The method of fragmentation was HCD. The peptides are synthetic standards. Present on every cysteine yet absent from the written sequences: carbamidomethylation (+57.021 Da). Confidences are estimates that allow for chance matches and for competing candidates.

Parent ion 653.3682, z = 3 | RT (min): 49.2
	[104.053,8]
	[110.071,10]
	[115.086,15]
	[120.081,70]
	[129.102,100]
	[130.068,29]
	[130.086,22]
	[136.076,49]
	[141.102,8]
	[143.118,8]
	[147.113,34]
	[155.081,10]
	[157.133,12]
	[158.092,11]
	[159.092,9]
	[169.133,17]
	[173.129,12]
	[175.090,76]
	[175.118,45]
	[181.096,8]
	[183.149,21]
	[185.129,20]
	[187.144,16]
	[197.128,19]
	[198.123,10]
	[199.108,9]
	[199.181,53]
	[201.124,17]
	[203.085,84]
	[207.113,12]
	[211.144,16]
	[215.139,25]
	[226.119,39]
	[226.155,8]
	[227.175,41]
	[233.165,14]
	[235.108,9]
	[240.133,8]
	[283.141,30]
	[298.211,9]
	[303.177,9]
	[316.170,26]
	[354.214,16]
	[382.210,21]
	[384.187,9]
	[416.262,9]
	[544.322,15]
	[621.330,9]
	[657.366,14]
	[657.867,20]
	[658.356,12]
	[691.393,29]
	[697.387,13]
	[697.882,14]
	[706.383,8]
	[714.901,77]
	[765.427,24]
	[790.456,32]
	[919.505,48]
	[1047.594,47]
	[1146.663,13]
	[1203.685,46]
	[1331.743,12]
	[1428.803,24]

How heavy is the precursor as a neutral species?
1957.083 Da; that is (m/z − 1.00728) times 3.

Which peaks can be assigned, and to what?
  104.053 immonium M
  120.081 immonium F
  157.133 AL-CO internal
  158.092 y1-NH3
  175.090 a2
  175.118 y1
  181.096 TP-H2O internal
  185.129 AL internal
  187.144 LT-CO internal
  197.128 LT-H2O internal
  198.123 PQ-CO internal
  199.108 TP internal
  199.181 LL-CO internal
  203.085 b2
  215.139 LT internal
  226.119 PQ internal
  227.175 LL internal
  283.141 PQG internal
  298.211 ALL internal
  303.177 y2
  316.170 b3
  382.210 PQGV internal
  384.187 TPQG internal
  416.262 y3
  544.322 y4
  657.366 y11-H2O^2
  657.867 y11-NH3^2
  691.393 y5
  706.383 y12-NH3^2
  714.901 y12^2
  765.427 y13^2
  790.456 y6
  919.505 y7
  1047.594 y8
  1146.663 y9
  1203.685 y10
  1331.743 y11
  1428.803 y12

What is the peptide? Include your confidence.
MALLTPQGVKEVFQLQR
Assignment confidence: 0.99